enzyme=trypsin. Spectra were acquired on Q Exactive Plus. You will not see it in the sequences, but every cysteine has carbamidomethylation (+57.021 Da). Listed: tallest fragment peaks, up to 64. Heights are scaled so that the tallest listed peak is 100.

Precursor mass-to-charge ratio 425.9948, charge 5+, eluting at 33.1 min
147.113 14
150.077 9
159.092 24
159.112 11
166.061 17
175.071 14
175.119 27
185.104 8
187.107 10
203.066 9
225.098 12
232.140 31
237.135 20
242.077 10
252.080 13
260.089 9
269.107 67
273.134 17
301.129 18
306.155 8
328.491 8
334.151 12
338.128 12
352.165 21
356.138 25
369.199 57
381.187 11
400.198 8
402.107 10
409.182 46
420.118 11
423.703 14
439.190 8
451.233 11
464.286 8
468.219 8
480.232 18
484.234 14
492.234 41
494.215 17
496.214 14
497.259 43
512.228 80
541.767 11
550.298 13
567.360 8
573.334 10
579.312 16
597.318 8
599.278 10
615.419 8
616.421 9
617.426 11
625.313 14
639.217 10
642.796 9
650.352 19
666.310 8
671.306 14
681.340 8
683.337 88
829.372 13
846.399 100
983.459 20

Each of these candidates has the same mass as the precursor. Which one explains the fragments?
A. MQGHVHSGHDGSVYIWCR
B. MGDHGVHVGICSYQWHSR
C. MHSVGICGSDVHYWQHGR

C, sequence MHSVGICGSDVHYWQHGR. The counts of b and y ions that match are 3 for A, 1 for B and 19 for C.

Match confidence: 0.99
Explained peaks: y6 = 846.399, y5 = 683.337, b5 = 512.228, b2 = 269.107, y3 = 369.199, y4 = 497.259, y7^2 = 492.234, y2 = 232.140, y1 = 175.119, b3 = 356.138, imm W = 159.092, int VH = 237.135, y7 = 983.459, y4-17 = 480.232, int HY = 301.129, b5-18 = 494.215, int HY-28 = 273.134, a5 = 484.234, int SD-28 = 175.071, y11^2 = 671.306, y6^2 = 423.703, b6 = 625.313, y6-17 = 829.372, b3-18 = 338.128, int HS = 225.098, int HSVG = 381.187, int SV-28 = 159.112, y8^2 = 541.767, int CGSD = 420.118, y9^2 = 599.278, int SV = 187.107, int GSD-18 = 242.077, int SD = 203.066, y10^2 = 642.796, int GSD = 260.089, int VHY = 400.198, y5-17 = 666.310, int SDVH = 439.190, y7^3 = 328.491, y3^2 = 185.104, a6 = 597.318